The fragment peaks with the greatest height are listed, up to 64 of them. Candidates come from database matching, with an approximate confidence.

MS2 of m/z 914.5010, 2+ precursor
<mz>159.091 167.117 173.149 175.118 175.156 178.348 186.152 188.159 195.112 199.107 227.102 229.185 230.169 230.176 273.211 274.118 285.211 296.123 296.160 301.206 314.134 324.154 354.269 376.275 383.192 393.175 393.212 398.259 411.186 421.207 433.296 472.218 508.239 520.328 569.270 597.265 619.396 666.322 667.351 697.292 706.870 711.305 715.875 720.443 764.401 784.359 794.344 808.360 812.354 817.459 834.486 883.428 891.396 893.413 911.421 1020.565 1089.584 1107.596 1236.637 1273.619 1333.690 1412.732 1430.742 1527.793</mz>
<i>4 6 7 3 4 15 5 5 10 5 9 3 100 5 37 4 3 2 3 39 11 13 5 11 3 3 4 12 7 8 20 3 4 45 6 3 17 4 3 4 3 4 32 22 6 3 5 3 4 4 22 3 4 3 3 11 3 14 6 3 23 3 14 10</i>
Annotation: 159.091 [imm(W)] | 167.117 [int PP-28] | 195.112 [int PP] | 199.107 [int PE-28] | 227.102 [int PE] | 230.169 [intact tag] | 273.211 [a1] | 274.118 [int SW] | 296.123 [int PES-18] | 301.206 [b1] | 314.134 [int PES] | 324.154 [int PPE] | 376.275 [y1] | 398.259 [b2] | 411.186 [int PPES] | 421.207 [int PPPE] | 433.296 [y2] | 508.239 [int PPPES] | 520.328 [y3] | 597.265 [int PPESW] | 619.396 [y4] | 667.351 [y10^2] | 706.870 [y11-18^2] | 711.305 [int PPESWN] | 715.875 [y11^2] | 720.443 [y5] | 764.401 [y12^2] | 817.459 [y6-17] | 834.486 [y6] | 1020.565 [y7] | 1089.584 [y8-18] | 1107.596 [y8] | 1236.637 [y9] | 1333.690 [y10] | 1412.732 [y11-18] | 1430.742 [y11] | 1527.793 [y12]
ID: (+229.16)-APPPESWNTVSGK(+229.16)
Confidence: firm, 99%
Modified residues: a TMT 6/10/11-plex tag on the N-terminus and a TMT 6/10/11-plex tag on K13
Matched intensity: 83%
Bond coverage: 12 of 12
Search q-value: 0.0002
Protein: OTU domain-containing protein 4 (OTUD4, Q01804)
Protein's organism: Homo sapiens
Neutral mass: 1826.987 Da
Residues the ladder does not order: none

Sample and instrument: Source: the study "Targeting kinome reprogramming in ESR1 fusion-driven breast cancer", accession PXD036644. The study covers Homo sapiens and Mus musculus. The study profiles proteome, phosphoproteome and enriched kinome of estrogen receptor-positive breast cancer patient-derived xenograft tumors, including ESR1 fusion-driven models, to find kinase reprogramming that could be targeted. Tumors were compared in multiplexed TMT experiments with deep fractionation and by targeted kinobead assays. Experimental condition: material: patient-derived xenograft tumor; clinical group: ER-positive breast cancer; fraction: 04. Digest: trypsin. Instrument: LTQ Orbitrap (fragmentation by HCD).